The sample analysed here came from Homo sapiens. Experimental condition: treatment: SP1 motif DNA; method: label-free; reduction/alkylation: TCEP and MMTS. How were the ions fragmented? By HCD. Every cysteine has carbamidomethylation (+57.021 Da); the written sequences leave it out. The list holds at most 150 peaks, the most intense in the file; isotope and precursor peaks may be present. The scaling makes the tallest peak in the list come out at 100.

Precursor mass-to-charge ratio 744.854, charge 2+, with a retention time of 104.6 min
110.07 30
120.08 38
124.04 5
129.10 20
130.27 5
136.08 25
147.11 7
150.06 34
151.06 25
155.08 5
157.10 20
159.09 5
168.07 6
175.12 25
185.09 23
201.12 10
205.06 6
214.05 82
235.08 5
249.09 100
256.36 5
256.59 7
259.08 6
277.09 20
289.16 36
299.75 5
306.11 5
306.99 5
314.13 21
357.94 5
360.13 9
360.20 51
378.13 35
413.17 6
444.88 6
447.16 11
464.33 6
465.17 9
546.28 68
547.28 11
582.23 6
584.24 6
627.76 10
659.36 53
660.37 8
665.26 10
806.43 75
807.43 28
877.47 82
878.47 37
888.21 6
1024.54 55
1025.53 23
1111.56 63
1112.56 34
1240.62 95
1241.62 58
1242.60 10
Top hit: TM(ox)ESFAFLWAGGR
Confidence in the match: 0.99
Mods: oxidation on M2
Explained intensity: 70%
Bonds covered: 10 of 12
From protein: Heterogeneous nuclear ribonucleoprotein U (HNRNPU, Q00839)
Organism: Homo sapiens
Order not shown by the fragments: T1-M2
Matched peaks:
* 175.12 = y1
* 289.16 = y3
* 360.20 = y4
* 546.28 = y5
* 659.36 = y6
* 806.43 = y7
* 877.47 = y8
* 1024.54 = y9
* 1111.56 = y10
* 1240.62 = y11
* 249.09 = b2
* 378.13 = b3
* 465.17 = b4
* 185.09 = b2-CH4SO
* 314.13 = b3-CH4SO
* 360.13 = b3-H2O
* 447.16 = b4-H2O
* 665.26 = b6-H2O
* 259.08 = int. M(ox)E-H2O
* 277.09 = int. M(ox)E
* 120.08 = Imm-F
* 159.09 = Imm-W
* 547.28 = y5 isotope
* 660.37 = y6 isotope
* 807.43 = y7 isotope
* 1112.56 = y10 isotope
* 1241.62 = y11 isotope